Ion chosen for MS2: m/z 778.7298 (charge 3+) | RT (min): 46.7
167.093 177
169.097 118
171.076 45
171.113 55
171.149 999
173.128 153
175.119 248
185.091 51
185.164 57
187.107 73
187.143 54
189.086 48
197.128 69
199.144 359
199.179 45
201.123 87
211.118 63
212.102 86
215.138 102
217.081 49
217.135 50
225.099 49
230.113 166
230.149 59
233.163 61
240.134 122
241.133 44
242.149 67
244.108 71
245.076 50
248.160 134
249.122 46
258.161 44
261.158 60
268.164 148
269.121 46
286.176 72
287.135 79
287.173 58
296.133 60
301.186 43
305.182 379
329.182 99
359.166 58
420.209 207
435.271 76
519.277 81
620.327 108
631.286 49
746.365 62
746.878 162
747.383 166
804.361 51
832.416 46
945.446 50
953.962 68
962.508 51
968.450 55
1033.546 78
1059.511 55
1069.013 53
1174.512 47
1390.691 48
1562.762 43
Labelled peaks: 171.149 = a2, 305.182 = y3, 199.144 = b2, 420.209 = y4, 230.113 = TQ internal, 173.128 = TV-CO internal, 268.164 = b3-H2O, 248.160 = y2, 169.097 = VS-H2O internal, 620.327 = y6, 215.138 = LT internal, 329.182 = VSAA internal, 201.123 = TV internal, 212.102 = TQ-H2O internal, 519.277 = y5, 287.135 = SAAG internal, 1033.546 = y10, 187.107 = VS internal, 286.176 = b3, 244.108 = GW internal, 197.128 = LT-H2O internal, 953.962 = y17²⁺, 242.149 = QL internal, 746.365 = y13²⁺, 296.133 = TH[+57.0215] internal, 230.149 = y2-H2O, 287.173 = y3-H2O, 1059.511 = y20-H2O²⁺, 187.143 = LT-CO internal, 962.508 = y9, 945.446 = y17-NH3²⁺, 1390.691 = y12, 832.416 = y15²⁺, 1562.762 = y14
Assignment: VVSAAGWTATH[+57.0215]YATQLTVDGTK - more likely than not, 70%
Measured neutral mass: 2333.168 Da

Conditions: Peptides were generated by digestion with trypsin. Spectra were acquired by HCD fragmentation.